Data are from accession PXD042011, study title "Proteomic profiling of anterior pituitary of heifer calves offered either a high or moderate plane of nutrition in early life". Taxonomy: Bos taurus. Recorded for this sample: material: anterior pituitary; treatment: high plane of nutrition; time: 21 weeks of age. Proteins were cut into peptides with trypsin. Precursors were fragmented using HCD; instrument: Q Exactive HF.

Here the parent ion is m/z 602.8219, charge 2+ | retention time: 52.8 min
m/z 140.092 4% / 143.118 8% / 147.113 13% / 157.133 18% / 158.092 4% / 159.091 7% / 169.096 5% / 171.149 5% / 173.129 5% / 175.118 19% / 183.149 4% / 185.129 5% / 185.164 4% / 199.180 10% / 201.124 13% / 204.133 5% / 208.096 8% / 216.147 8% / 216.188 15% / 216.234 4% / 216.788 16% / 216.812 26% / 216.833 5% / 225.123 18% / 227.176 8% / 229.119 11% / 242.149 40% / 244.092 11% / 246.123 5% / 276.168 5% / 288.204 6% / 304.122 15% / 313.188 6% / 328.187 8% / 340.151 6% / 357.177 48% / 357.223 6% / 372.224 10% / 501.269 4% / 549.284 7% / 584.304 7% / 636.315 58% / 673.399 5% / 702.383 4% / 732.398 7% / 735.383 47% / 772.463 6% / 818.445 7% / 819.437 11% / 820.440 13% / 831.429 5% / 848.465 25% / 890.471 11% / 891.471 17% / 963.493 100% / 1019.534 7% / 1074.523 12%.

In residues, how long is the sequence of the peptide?
It has 10 residues.

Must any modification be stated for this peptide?
Yes. To report: carbamidomethylation on C7.

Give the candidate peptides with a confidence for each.
LQDLVSC(cam)ITR
Probability: 99%

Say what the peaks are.
963.49 [y_8], 636.32 [y_5], 357.18 [b_3], 735.38 [y_6], 242.15 [b_2], 848.47 [y_7], 175.12 [y_1], 225.12 [b_2-NH3], 201.12 [internal DL-CO], 1074.52 [y_9-NH3], 244.09 [internal QD], 229.12 [internal DL], 372.22 [y_3-NH3], 328.19 [internal DLV], 549.28 [y_4], 340.15 [b_3-NH3], 276.17 [y_2], 831.43 [y_7-NH3], 158.09 [y_1-NH3]